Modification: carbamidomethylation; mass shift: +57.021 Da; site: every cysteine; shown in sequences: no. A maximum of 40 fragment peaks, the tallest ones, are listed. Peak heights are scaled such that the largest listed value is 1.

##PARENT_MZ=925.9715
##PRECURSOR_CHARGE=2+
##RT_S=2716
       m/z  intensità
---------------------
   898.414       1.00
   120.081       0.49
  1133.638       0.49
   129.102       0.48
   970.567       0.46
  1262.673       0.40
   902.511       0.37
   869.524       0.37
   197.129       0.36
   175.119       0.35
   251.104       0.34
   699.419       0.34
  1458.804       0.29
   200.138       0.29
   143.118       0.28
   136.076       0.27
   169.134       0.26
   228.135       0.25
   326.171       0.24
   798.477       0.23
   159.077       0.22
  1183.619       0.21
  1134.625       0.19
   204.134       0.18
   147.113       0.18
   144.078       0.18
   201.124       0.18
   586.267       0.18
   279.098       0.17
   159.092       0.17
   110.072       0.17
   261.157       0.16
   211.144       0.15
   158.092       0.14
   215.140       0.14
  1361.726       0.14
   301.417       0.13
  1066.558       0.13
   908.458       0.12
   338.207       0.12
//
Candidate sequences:
1. DYNPVEYTAVSVLAGPR | 99%
PTMs: none
Formula: C83H127N21O27
Monoisotopic mass: 1849.9210 Da
Mass error: +4.0 ppm
Explained intensity: 39%
Bond coverage: 10 of 16
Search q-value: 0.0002
Neutral mass: 1849.928 Da
Residues whose order the peaks leave open: D1-Y2, S11-P16
Fragment annotation: imm(Y) (136.076); y1-NH3 (158.092); y1 (175.119); a2 (251.104); b2 (279.098); int(PVE) (326.171); y7 (699.419); y8 (798.477); y9 (869.524); y10 (970.567); y11 (1133.638); y12 (1262.673); y13 (1361.726); y14 (1458.804)

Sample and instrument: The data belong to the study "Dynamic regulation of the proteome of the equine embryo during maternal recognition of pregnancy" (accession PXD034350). The sample was obtained from Equus caballus. Recorded for this sample: material: embryo (conceptus). Peptides were produced with trypsin as the protease. The fragmentation method was HCD, and the measurements were made on Q Exactive HF.